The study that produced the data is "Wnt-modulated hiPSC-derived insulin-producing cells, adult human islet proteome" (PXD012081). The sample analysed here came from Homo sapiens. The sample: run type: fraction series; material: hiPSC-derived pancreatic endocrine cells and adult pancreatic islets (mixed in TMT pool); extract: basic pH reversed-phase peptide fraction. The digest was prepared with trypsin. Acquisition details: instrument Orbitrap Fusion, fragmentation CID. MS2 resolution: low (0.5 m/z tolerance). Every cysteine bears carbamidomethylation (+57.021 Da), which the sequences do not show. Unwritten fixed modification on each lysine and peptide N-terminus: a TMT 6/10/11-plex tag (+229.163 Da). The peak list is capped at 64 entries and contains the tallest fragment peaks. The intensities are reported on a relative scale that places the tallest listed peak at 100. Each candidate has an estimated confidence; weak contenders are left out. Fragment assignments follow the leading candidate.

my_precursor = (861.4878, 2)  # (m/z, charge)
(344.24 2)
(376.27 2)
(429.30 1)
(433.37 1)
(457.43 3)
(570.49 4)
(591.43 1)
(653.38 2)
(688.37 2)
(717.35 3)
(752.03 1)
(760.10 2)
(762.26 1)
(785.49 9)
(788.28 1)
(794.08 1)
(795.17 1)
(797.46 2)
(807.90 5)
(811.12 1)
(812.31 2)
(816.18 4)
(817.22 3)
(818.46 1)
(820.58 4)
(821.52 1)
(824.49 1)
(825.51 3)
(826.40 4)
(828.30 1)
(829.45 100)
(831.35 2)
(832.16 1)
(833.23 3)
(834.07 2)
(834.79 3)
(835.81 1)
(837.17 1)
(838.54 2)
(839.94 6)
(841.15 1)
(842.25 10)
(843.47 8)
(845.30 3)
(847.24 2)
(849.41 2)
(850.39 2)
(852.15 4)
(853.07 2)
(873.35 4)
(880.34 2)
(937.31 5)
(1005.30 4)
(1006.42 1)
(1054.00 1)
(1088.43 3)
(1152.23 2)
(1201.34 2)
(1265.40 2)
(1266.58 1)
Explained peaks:
785.49 y6
842.25 y7 +G
1005.30 y8 +Y
1265.40 y10 +LM[+15.9949]
344.24 b1 +N
457.43 b2 +I
570.49 b3 +L
717.35 b4 +M[+15.9949]
880.34 b5 +Y
937.31 b6 +G
825.51 y7-NH3
1006.42 y8 13C
1266.58 y10 13C
Peptide matches:
* NILM[+15.9949]YGPPGTGK: firm
PTMs: oxidation on M4
Molecular formula: C72[13C]8H130N16[15N]2O21S
Share of listed intensity explained: 19%
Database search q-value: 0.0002
Protein: ATPase family AAA domain-containing protein 3A (ATAD3A, Q9NVI7)